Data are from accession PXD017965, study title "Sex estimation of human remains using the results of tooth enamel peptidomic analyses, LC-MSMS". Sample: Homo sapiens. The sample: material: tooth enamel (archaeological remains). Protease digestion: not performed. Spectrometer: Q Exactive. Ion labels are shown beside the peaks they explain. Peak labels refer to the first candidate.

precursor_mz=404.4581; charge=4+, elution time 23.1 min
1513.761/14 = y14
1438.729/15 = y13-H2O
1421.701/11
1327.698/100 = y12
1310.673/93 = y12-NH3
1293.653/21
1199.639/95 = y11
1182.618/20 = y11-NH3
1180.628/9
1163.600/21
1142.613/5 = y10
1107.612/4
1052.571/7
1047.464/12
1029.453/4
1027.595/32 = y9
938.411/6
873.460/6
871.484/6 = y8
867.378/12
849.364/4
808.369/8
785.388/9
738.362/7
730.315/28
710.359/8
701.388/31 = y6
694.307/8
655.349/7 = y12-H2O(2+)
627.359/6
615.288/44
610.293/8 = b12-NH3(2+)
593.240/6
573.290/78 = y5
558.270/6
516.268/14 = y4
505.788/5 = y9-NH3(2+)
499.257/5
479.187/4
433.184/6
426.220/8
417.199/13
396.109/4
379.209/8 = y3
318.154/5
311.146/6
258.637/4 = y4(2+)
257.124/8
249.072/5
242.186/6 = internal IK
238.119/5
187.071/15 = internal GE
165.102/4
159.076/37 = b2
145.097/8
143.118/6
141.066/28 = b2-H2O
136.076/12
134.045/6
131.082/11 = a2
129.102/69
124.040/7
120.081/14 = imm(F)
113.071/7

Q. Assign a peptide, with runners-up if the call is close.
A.
1. TGEQGDRGIKGHRGF: secure, 99%

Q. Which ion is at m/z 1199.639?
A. m/z 1199.639 corresponds to y11, i.e. the last 11 residues (GDRGIKGHRGF), charge 1+.

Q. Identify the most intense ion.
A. m/z 1327.698 represents y12, namely the last 12 residues (QGDRGIKGHRGF), charge 1+.